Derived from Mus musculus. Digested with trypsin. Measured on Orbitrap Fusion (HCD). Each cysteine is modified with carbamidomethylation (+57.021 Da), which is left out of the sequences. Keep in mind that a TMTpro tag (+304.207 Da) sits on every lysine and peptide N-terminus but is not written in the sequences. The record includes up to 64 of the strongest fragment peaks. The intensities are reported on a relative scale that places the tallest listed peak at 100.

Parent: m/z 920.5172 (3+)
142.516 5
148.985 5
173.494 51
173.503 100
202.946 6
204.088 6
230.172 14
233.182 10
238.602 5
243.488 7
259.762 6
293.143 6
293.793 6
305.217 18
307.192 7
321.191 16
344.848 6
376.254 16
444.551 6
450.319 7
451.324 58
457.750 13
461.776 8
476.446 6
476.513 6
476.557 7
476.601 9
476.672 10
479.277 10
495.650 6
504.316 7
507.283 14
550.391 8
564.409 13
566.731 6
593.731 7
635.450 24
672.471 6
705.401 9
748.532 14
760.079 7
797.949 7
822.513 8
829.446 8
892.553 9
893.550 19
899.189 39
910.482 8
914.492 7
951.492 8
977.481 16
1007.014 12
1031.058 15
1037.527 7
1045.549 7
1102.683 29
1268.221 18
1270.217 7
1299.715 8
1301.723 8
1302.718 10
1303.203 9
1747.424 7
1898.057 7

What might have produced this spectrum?
AVEEEDKM[Oxidation]TPEQLAIK - 0.99

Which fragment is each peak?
{"y1": 451.324, "p-CH4SO 3+": 899.189, "y7": 1102.683, "y3": 635.450, "whole tag": 305.217, "b6": 977.481, "b1": 376.254, "y4": 748.532, "y2": 564.409, "b7 2+": 705.401, "b9 2+": 829.446}

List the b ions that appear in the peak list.
b1, b6, b7 and b9.

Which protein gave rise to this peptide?
26S proteasome non-ATPase regulatory subunit 14 (Psmd14, O35593), residues 258 to 273.

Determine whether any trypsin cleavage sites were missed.
The missed-cleavage count is 1, with no cut after K7.

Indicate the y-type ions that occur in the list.
y1, y2, y3, y4 and y7.